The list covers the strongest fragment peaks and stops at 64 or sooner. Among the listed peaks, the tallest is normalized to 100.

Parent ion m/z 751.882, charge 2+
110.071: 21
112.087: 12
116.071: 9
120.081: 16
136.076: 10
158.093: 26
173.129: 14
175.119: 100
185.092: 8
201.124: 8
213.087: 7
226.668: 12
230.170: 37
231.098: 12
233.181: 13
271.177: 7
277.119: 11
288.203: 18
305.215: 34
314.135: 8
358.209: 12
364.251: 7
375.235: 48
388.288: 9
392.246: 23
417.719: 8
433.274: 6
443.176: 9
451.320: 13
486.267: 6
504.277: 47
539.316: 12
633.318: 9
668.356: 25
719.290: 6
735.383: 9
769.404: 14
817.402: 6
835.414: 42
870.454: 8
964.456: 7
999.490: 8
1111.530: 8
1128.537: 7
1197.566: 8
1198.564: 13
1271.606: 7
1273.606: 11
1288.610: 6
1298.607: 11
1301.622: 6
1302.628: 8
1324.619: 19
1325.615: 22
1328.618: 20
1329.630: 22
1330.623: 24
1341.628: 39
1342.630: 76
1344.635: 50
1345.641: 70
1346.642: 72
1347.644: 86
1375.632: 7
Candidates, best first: {"(+304.21)-SFETTEESLR": "firm"}
Mods: a TMTpro tag on the N-terminus | Chemical formula: C58[13C]7H104N14[15N]2O24 | Theoretical neutral mass: 1501.7585 Da | Matched intensity: 39% | Measured neutral mass: 1501.749 Da | Order not shown by the fragments: none
Peak labels:
mz,ion
175.119,y(1)
288.203,y(2)
375.235,y(3)
504.277,y(4)
633.318,y(5)
835.414,y(7)
964.456,y(8)
1111.530,y(9)
392.246,b(1)
539.316,b(2)
668.356,b(3)
769.404,b(4)
870.454,b(5)
999.490,b(6)
1128.537,b(7)
158.093,y(1)-17
271.177,y(2)-17
358.209,y(3)-17
486.267,y(4)-18
817.402,y(7)-18
1197.566,b(8)-18
364.251,a(1)
112.087,Imm-R-17
120.081,Imm-F
305.215,whole tag

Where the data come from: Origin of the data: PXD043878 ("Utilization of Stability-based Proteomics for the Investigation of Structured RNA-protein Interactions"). Sample organism: Homo sapiens. The sample: strain: LNCaP; material: nuclear lysate. Protease: trypsin. The measurements used Orbitrap Exploris 480 as the mass spectrometer and HCD for fragmentation.